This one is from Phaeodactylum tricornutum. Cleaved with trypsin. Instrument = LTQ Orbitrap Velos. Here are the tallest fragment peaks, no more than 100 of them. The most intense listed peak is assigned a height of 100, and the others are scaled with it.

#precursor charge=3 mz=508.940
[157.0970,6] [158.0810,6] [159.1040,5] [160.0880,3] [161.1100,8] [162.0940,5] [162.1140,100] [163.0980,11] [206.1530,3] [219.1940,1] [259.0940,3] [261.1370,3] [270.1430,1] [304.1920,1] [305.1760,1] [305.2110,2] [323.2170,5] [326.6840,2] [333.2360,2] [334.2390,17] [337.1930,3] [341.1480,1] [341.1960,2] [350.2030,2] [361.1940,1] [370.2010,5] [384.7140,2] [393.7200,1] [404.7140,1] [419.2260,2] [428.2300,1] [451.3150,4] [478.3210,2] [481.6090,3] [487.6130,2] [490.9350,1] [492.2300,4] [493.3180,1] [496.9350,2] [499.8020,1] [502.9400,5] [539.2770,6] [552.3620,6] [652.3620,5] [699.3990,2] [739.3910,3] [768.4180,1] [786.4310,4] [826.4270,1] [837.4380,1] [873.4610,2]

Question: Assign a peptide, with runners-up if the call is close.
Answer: (+304.21)-SM(+15.99)ISSM(+15.99)TK(+304.21)
P(correct): 0.90

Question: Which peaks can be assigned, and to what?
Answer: tag ion at 305.2110 | y3-18(2+) at 341.1960 | y3(2+) at 350.2030 | y4-18(2+) at 384.7140 | y4(2+) at 393.7200 | y5-18(2+) at 428.2300 | y1 at 451.3150 | precursor-64(3+) at 487.6130 | precursor-18(3+) at 502.9400 | b2 at 539.2770 | y2 at 552.3620 | b3 at 652.3620 | y3 at 699.3990 | b4 at 739.3910 | y4-18 at 768.4180 | y4 at 786.4310 | b5 at 826.4270 | y5 at 873.4610

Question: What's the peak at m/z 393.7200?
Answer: The peak at m/z 393.7200 is the ion y4(2+), which here means the last 4 residues (SMTK), charge 2+.

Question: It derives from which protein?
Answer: signal-recognition-particle GTPase (PHATRDRAFT_35185, B7FXT4), residues 368 to 375.

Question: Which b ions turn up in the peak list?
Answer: b2, b3, b4 and b5.